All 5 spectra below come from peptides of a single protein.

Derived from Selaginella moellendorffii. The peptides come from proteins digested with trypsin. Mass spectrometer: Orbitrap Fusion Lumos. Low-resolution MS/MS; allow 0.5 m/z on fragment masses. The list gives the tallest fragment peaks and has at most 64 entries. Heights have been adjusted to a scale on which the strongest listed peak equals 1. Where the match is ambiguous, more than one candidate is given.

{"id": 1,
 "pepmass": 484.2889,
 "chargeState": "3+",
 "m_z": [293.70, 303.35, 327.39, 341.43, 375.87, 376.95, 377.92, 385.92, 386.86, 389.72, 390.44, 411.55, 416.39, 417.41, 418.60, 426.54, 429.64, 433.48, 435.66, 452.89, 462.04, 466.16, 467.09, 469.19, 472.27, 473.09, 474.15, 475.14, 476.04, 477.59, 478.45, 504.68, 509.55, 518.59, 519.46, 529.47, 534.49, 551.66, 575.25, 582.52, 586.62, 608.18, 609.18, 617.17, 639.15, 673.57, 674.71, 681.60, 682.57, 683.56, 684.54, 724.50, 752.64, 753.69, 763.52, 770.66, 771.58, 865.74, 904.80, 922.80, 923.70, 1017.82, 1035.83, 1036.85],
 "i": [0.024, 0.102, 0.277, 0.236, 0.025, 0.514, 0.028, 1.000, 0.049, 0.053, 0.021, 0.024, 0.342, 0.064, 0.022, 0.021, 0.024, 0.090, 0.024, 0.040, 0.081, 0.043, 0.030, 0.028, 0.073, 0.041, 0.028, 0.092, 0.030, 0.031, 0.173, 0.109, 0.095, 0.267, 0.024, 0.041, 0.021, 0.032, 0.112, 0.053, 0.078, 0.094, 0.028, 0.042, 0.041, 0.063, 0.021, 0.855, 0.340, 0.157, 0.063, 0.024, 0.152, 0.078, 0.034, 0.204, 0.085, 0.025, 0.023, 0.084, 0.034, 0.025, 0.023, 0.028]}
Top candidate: FALHLVPSGILQR (0.99)
Matched peaks:
m/z 385.92: y7++
m/z 681.60: b6
m/z 376.95: y7-H2O++
m/z 416.39: y3
m/z 682.57: b6 13C
m/z 518.59: b10++
m/z 341.43: b6++
m/z 770.66: y7
m/z 478.45: precursor-H2O+++
m/z 752.64: y7-H2O
m/z 575.25: b11++
m/z 303.35: y2
m/z 509.55: b10-H2O++
m/z 608.18: y11-H2O++
m/z 433.48: b8++
m/z 771.58: y7 13C
m/z 922.80: b9
m/z 462.04: b9++
m/z 586.62: y5
m/z 753.69: y7-H2O 13C
m/z 417.41: y3 13C
m/z 673.57: y6
m/z 582.52: b5
m/z 617.17: y11++
m/z 529.47: y4
m/z 639.15: b12++
m/z 923.70: b9 13C
m/z 865.74: b8
m/z 1035.83: b10
m/z 674.71: y6 13C

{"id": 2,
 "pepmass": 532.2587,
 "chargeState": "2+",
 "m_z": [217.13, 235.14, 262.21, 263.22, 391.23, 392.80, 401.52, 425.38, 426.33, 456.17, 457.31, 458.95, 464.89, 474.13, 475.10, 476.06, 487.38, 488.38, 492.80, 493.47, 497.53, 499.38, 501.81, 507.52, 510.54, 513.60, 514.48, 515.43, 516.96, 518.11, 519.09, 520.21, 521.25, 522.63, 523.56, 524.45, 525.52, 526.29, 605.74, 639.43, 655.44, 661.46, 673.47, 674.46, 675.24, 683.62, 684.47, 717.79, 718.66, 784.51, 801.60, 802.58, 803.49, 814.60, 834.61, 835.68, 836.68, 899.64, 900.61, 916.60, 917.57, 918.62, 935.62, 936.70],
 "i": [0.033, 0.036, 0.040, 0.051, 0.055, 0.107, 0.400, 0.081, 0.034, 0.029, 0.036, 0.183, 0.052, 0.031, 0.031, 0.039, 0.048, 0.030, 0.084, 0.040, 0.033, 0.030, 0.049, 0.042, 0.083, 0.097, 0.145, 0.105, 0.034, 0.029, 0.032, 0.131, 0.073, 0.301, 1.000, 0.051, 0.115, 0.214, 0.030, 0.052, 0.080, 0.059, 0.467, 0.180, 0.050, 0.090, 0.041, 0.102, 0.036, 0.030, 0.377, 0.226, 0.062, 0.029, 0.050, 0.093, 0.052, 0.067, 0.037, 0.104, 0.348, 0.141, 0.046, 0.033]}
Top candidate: FDKFTYDK (0.99)
Matched peaks:
m/z 523.56: precursor-H2O++
m/z 673.47: y5
m/z 401.52: y6++
m/z 801.60: y6
m/z 917.57: b7
m/z 526.29: y4
m/z 458.95: y7++
m/z 674.46: y5 13C
m/z 918.62: b7 13C
m/z 916.60: y7
m/z 425.38: y3
m/z 655.44: y5-H2O
m/z 639.43: b5
m/z 263.22: b2
m/z 262.21: y2

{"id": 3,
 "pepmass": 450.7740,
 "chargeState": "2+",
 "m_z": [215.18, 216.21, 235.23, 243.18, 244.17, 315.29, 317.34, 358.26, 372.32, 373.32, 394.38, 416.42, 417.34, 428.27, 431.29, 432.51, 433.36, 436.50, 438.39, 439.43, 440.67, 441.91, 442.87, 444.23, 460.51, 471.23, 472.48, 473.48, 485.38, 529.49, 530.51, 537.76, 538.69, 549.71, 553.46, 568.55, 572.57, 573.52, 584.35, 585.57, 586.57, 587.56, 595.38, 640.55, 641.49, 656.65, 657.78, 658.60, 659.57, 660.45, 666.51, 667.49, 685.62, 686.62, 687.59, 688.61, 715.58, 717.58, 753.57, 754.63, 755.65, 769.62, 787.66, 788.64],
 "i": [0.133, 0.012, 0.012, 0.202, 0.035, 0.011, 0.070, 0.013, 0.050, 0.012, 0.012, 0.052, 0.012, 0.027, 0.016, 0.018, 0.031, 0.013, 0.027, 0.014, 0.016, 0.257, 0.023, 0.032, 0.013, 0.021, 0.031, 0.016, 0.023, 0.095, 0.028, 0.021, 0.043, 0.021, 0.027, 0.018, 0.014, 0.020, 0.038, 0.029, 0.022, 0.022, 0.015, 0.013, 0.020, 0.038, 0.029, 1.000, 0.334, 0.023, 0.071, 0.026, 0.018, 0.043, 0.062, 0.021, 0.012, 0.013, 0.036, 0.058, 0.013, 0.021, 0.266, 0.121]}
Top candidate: IEELVGIK (0.99)
Matched peaks:
m/z 658.60: y6
m/z 659.57: y6 13C
m/z 787.66: y7
m/z 441.91: precursor-H2O++
m/z 243.18: b2
m/z 215.18: a2
m/z 788.64: y7 13C
m/z 529.49: y5
m/z 317.34: y3
m/z 754.63: b7
m/z 416.42: y4
m/z 372.32: b3
m/z 584.35: b5
m/z 530.51: y5 13C
m/z 485.38: b4
m/z 769.62: y7-H2O
m/z 755.65: b7 13C
m/z 417.34: y4 13C
m/z 373.32: b3 13C

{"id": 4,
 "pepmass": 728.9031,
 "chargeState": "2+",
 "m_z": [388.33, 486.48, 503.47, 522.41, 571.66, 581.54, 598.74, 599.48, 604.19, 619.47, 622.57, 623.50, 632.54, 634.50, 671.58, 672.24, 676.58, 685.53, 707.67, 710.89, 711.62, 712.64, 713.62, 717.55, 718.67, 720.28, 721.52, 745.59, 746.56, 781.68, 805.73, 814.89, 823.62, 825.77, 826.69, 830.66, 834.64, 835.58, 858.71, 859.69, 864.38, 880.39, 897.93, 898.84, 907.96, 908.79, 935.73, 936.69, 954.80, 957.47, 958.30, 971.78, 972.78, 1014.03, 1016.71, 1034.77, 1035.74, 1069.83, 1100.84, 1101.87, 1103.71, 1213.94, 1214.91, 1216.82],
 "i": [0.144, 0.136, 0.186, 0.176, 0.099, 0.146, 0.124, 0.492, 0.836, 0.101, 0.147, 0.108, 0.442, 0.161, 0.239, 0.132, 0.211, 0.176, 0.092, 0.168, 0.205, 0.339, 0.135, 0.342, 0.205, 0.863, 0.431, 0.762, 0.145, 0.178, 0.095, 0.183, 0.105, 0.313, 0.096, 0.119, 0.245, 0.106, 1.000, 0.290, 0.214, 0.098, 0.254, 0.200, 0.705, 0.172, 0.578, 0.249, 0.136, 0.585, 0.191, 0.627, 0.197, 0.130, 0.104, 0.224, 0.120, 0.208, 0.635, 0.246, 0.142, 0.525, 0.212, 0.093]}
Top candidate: DKLEILLEDAAAR (0.99)
Matched peaks:
m/z 858.71: y8
m/z 720.28: precursor-H2O++
m/z 745.59: y7
m/z 1100.84: y10
m/z 971.78: y9
m/z 1213.94: y11
m/z 599.48: b5
m/z 632.54: y6
m/z 712.64: b6
m/z 825.77: b7
m/z 859.69: y8 13C
m/z 1101.87: y10 13C
m/z 671.58: y12++
m/z 1214.91: y11 13C
m/z 1069.83: b9
m/z 972.78: y9 13C
m/z 503.47: y5
m/z 581.54: b5-H2O
m/z 746.56: y7 13C
m/z 388.33: y4
m/z 486.48: b4
m/z 954.80: b8
m/z 713.62: b6 13C
m/z 826.69: b7 13C

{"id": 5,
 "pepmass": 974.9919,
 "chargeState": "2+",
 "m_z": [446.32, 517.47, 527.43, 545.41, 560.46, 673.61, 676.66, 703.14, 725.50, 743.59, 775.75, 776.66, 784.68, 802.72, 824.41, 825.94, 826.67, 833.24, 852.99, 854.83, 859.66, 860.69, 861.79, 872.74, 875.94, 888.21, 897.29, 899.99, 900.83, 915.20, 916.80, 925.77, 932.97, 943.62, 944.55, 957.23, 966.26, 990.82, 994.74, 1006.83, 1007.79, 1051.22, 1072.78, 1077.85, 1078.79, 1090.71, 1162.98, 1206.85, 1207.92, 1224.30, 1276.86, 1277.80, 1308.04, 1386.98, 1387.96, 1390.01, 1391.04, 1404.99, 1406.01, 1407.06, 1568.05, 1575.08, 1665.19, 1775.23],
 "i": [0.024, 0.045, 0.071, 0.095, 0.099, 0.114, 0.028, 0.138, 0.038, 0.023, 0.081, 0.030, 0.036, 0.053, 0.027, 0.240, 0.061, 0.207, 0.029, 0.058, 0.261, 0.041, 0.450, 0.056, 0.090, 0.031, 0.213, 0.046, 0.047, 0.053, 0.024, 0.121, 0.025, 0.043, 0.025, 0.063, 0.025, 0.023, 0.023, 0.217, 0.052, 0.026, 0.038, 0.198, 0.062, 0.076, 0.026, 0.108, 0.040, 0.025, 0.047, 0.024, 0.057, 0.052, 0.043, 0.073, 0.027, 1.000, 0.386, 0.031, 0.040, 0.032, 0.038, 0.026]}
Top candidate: VGAGPYPTEAFGELGQSLR (0.99)
Matched peaks:
m/z 1404.99: y13
m/z 861.79: y16++
m/z 1406.01: y13 13C
m/z 859.66: y8
m/z 1006.83: y9
m/z 897.29: y17++
m/z 833.24: y15++
m/z 1077.85: y10
m/z 703.14: y13++
m/z 925.77: y18++ or b10-H2O
m/z 673.61: y6
m/z 1206.85: y11
m/z 560.46: y5
m/z 545.41: b6
m/z 775.75: y14-H2O++
m/z 1090.71: b11
m/z 1390.01: b14
m/z 527.43: b6-H2O
m/z 1078.79: y10 13C
m/z 1308.04: y12
m/z 872.74: b9
m/z 802.72: y7
m/z 1007.79: y9 13C
m/z 1386.98: y13-H2O
m/z 1276.86: b13
m/z 517.47: a6
m/z 943.62: b10
m/z 860.69: y8 13C
m/z 1568.05: y14
m/z 1207.92: y11 13C
m/z 1665.19: y15
m/z 1072.78: b11-H2O
m/z 725.50: b8-H2O
m/z 1575.08: b16
m/z 1391.04: b14 13C
m/z 966.26: precursor-H2O++
m/z 944.55: b10 13C
m/z 1277.80: b13 13C
m/z 743.59: b8

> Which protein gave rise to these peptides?
Adenylosuccinate synthetase, chloroplastic (PURA, D8RGZ6).

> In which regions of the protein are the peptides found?
FALHLVPSGILQR (113-125), DKLEILLEDAAAR (222-234), FDKFTYDK (235-242), VGAGPYPTEAFGELGQSLR (335-353), IEELVGIK (464-471).

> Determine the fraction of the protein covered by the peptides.
The peptides include 61 of the 488 residues of the protein (12%).